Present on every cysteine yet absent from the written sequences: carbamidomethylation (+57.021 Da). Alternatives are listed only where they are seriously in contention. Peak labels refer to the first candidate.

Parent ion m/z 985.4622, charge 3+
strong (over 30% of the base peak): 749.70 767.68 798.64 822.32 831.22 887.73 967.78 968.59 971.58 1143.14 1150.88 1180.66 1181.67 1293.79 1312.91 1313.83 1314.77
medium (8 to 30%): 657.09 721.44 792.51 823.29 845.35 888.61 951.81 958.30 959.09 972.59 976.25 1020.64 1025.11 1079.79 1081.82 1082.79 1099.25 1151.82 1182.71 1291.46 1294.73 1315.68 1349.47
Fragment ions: 721.44 = y7+, 792.51 = y8+ +A, 1020.64 = y10+ +DI, 1180.66 = y11+ +C, 1293.79 = y12+ +I, 951.81 = y18++, 1291.46 = y26++, 1312.91 = b13+, 657.09 = b13++, 749.70 = b16++ +GAG, 831.22 = b17++ +Y, 887.73 = b18++ +I, 967.78 = b19++ +C, 1025.11 = b20++ +D, 1081.82 = b21++ +I, 1181.67 = y11+ isotope, 1313.83 = b13+ isotope
Best hit: WADGPGGRPASPYGAGYICDIADTVTASK as its M+1 isotope (confidence 0.20); WADGPGGR(+0.98)PASPYGAGYICDIADTVTASK (confidence 0.05)
Neutral mass: 2953.365 Da (M+1 peak)

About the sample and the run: The material is from Chlamydomonas reinhardtii. Recorded for this sample: run type: fraction series; strain: UTEX 2337 (cell wall-less); material: whole cells; extract: nuclear extract (CelLytic PN kit); method: size exclusion fractionation (BioSep-SEC-s4000), Orbitrap Fusion; fraction: 27. The peptides come from proteins digested with trypsin. Fragment masses are of low resolution, good to about 0.5 m/z.